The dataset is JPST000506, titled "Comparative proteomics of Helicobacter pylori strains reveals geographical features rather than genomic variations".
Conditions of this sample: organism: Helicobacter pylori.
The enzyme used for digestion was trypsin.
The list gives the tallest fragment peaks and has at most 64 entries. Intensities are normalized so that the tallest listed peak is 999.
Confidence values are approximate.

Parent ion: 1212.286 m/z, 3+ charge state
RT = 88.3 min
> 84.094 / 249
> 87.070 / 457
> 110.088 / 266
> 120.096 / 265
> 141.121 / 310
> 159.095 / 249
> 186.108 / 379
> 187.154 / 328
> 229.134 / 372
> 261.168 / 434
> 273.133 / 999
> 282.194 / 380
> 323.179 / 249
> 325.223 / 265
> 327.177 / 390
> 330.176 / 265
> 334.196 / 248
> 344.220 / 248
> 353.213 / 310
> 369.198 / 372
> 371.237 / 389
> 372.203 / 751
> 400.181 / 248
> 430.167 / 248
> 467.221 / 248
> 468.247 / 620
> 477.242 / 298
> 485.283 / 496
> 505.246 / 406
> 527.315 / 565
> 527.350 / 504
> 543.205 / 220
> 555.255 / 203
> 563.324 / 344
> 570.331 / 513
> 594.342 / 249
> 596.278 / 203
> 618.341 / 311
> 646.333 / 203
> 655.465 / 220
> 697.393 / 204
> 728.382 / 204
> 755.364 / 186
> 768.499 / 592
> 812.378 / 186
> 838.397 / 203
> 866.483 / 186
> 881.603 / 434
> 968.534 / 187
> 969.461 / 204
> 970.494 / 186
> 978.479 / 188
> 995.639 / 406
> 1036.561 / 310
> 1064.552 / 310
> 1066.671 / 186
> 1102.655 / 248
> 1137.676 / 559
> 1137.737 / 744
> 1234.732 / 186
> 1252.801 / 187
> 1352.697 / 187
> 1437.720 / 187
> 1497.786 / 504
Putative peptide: SANVILFIDEIHTIVGAGASEGGMDAANILKPALAR
Assignment confidence: very likely
Chemical formula: C160H264N44O50S; Source protein: Chaperone protein ClpB (clpB, P71404); Protein positions: 267-302; Organism: Helicobacter pylori; Stretches of unproven order: S1-I5, L6-H12, T13-E21, G22-D25, L30-K31, P32-R36
Assigned peaks: 229.134 (y2-NH3), 353.213 (PALA internal), 468.247 (b5-NH3), 485.283 (b5), 527.315 (y5), 618.341 (y12-NH3(2+)), 728.382 (b7-NH3), 768.499 (y7), 881.603 (y8), 995.639 (y9), 1066.671 (y10), 1137.737 (y11), 1234.732 (y12-H2O), 1352.697 (b12), 1497.786 (y15)